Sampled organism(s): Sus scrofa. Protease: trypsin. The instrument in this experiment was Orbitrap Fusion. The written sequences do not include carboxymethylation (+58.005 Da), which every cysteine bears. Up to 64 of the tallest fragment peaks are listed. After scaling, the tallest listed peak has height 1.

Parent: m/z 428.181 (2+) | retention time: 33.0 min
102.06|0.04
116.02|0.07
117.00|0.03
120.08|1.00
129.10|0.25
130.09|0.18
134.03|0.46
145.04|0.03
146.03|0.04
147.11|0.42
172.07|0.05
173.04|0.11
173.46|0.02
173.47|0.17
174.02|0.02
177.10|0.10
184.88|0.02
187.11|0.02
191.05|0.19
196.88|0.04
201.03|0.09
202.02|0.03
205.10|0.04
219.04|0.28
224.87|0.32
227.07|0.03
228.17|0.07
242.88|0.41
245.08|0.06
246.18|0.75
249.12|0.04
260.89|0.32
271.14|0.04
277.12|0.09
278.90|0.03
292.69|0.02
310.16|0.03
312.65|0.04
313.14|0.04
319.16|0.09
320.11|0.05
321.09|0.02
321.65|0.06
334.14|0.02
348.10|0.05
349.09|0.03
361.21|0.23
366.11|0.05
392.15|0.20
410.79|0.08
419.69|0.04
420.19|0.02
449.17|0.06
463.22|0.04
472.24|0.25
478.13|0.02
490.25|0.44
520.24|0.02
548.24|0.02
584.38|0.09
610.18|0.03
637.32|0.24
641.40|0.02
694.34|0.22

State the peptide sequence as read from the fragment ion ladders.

Precursor (2+) at m/z 428.181: neutral mass 854.347 Da.

y series (read from the C-terminus; start 19.018, water plus a proton):
y1 147.11: +128.09 = K
y2 246.18: +99.07 = V
y3 361.21: +115.03 = D
y4 490.25: +129.04 = E
y5 637.32: +147.07 = F
y6 694.34: +57.02 = G
From: last y ion; to: whole peptide (MH+); difference: 161.01 = C(+58.01)

b series, N-terminal end first, starting from the mass of a proton (1.007):
b2 219.04: +218.03 = a gap, perhaps C(+58.01) + G
b3 366.11: +147.07 = F
b5 610.18: +244.07 = a gap, perhaps D + E, or M(+15.99) + P
Gap between the last b ion and the whole peptide (MH+, less water): 227.16 = a gap, perhaps K + V

The peptide in the match is CGFEDVK, at 854.348 Da by calculation.

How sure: secure
Fragment ions: immonium F at 120.08, y2 at 246.18, a1 at 134.03, y4 at 490.25, y1 at 147.11, b2 at 219.04, y1-18 at 129.10, y4-18 at 472.24, y5 at 637.32, y3 at 361.21, y6 at 694.34, int FED at 392.15, a2 at 191.05, y1-17 at 130.09, int GF-28 at 177.10, y5^2 at 319.16, int FE at 277.12, b2-18 at 201.03, y2-18 at 228.17, int GFED at 449.17, int ED at 245.08, b3-18 at 348.10, b3 at 366.11, int FE-28 at 249.12, immonium E at 102.06, int GF at 205.10, y5-18^2 at 310.16, b5 at 610.18, int ED-18 at 227.07, int GFE at 334.14